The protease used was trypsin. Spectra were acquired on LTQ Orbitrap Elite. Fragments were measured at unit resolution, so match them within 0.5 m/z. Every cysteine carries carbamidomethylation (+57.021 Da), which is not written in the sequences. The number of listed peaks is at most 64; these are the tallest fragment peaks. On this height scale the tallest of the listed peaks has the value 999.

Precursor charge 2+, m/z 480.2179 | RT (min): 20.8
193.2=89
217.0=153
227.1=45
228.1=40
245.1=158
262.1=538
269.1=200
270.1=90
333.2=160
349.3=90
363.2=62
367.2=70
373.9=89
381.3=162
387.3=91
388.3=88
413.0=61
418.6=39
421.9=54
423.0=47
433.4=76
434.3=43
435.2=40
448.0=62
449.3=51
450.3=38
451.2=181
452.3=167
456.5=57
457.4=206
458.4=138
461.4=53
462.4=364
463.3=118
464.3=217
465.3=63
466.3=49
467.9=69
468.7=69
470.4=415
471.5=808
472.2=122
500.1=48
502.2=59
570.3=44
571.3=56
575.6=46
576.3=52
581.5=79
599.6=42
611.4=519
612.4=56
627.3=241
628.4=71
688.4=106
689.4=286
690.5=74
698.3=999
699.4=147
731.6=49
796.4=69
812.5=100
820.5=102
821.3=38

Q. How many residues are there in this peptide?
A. It has 8 residues.

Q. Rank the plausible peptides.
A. FNAYDAMK
Match probability: 0.99
Runners-up: -

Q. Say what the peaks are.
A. 245.1 b2-NH3, 262.1 b2, 333.2 b3, 349.3 y3, 464.3 y4, 465.3 y4 13C, 471.5 prec-H2O++, 611.4 b5, 612.4 b5 13C, 627.3 y5, 628.4 y5 13C, 698.3 y6, 699.4 y6 13C, 812.5 y7

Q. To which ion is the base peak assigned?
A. You are looking at y6 at m/z 698.3, which corresponds to the last 6 residues (AYDAMK), charge 1+.